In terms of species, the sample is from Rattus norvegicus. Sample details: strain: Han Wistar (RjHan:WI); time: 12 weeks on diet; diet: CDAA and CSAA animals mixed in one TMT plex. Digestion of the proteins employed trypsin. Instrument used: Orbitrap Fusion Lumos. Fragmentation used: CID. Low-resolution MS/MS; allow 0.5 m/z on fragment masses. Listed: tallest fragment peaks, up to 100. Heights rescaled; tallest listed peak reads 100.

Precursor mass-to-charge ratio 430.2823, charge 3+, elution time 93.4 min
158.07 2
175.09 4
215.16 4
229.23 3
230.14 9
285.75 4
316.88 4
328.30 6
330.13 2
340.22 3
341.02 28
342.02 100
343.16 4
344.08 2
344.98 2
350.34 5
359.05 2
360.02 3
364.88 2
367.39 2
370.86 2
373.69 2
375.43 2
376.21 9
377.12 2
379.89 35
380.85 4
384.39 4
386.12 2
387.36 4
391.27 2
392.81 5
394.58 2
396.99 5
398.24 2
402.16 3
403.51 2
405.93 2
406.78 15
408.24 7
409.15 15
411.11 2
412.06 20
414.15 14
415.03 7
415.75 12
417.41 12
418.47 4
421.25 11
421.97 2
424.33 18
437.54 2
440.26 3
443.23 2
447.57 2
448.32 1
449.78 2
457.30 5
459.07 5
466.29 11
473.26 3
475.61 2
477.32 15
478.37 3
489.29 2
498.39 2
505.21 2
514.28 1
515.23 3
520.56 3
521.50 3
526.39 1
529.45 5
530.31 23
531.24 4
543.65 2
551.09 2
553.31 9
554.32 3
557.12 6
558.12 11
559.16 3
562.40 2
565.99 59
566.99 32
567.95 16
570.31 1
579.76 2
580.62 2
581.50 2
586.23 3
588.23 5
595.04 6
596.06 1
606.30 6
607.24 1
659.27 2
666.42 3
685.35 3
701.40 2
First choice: (tmt)-RALIETK(tmt) (50%); or (tmt)-RALLETK(tmt) (50%)
Neutral mass: 1287.825 Da
Fragment matches (first sequence):
  376.21 y(1)
  477.32 y(2)
  606.30 y(3)
  342.02 b(4)++
  406.78 b(5)++
  553.31 b(3)-NH3
  424.33 parent-H2O+++
  377.12 y(1) isotope
  478.37 y(2) isotope
  554.32 b(3)-NH3 isotope
  607.24 y(3) isotope